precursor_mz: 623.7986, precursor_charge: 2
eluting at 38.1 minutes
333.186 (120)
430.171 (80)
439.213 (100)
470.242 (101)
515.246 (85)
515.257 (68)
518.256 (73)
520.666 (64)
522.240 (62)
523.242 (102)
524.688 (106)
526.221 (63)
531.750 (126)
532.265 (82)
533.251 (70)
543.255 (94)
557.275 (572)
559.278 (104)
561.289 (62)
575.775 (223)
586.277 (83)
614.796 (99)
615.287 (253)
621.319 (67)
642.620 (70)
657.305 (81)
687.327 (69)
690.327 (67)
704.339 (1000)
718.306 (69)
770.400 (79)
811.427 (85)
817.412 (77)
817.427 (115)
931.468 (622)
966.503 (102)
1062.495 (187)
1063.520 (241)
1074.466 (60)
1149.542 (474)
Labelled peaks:
- y3, 333.186
- y4, 470.242
- y5, 557.275
- y6, 704.339
- y7, 817.427
- y8, 931.468
- y9, 1062.495
- y9++, 531.750
- y10, 1149.542
- b4, 430.171
- b5, 543.255
- b6, 690.327
- y6-NH3, 687.327
- y9-NH3++, 523.242
- b5-NH3, 526.221
- a5, 515.257
- precursor-H2O++, 614.796
- precursor-NH3++, 615.287
Leading candidate: PSMNLFSHGTR (confidence 0.99)
Modifications: none; Bonds covered: 8 of 10; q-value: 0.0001; Measured neutral mass: 1245.583 Da

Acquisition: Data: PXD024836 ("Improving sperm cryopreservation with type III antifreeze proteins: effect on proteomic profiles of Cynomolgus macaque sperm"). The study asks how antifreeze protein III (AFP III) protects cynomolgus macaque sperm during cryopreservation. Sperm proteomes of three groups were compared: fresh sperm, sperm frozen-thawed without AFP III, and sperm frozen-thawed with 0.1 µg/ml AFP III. Recorded for this sample: organism: Macaca fascicularis; material: sperm. Cleavage enzyme: trypsin. MS/MS acquired on timsTOF Pro.